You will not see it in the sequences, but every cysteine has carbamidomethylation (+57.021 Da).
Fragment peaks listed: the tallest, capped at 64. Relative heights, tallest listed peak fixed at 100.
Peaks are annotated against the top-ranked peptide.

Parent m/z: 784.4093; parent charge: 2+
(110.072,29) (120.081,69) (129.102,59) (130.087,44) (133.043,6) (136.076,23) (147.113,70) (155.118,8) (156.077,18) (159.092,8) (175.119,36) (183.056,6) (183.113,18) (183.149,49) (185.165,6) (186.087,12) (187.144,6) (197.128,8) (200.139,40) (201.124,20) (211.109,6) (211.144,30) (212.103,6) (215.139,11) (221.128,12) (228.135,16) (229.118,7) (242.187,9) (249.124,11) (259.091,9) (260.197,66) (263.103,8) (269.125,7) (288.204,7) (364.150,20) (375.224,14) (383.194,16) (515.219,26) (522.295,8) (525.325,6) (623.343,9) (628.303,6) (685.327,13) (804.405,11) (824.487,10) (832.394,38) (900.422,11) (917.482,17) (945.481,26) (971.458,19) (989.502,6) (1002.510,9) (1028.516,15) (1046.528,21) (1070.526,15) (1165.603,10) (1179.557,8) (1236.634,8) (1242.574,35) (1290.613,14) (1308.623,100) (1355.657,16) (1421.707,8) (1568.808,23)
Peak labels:
- y1 +K, 147.113
- y2 +L, 260.197
- y3 +D, 375.224
- y4 +F, 522.295
- y5 +T, 623.343
- b4, 515.219
- b5 +L, 628.303
- b6 +G, 685.327
- b7 +F, 832.394
- b8 +L, 945.481
- b9 +T, 1046.528
- b11 +FD, 1308.623
- b12 +L, 1421.707
- y1-H2O, 129.102
- y1-NH3, 130.087
- y2-H2O, 242.187
- b2-NH3, 269.125
- b9-H2O, 1028.516
- b11-H2O, 1290.613
- a7, 804.405
- a8, 917.482
- internal LT-CO, 187.144
- internal LT-H2O, 197.128
- internal DL-CO, 201.124
- internal LT, 215.139
- internal TF-CO, 221.128
- internal DL, 229.118
- internal TF, 249.124
- internal FD, 263.103
- internal TFD, 364.150
- imm(F), 120.081
Call: ERNDLGFLTFDLK
Posterior probability: 99%
Elemental formula: C71H110N18O22
Calculated monoisotopic mass: 1566.8042 Da
Share of listed intensity explained: 59%
Precursor neutral mass: 1566.804 Da
Stretches of unproven order: E1-D4

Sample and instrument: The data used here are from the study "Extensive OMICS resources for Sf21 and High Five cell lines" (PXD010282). Species listed for the study: Spodoptera frugiperda and Trichoplusia ni. The proteins underwent trypsin digestion. Fragments with a clear isotope pattern were recalculated as singly charged ions.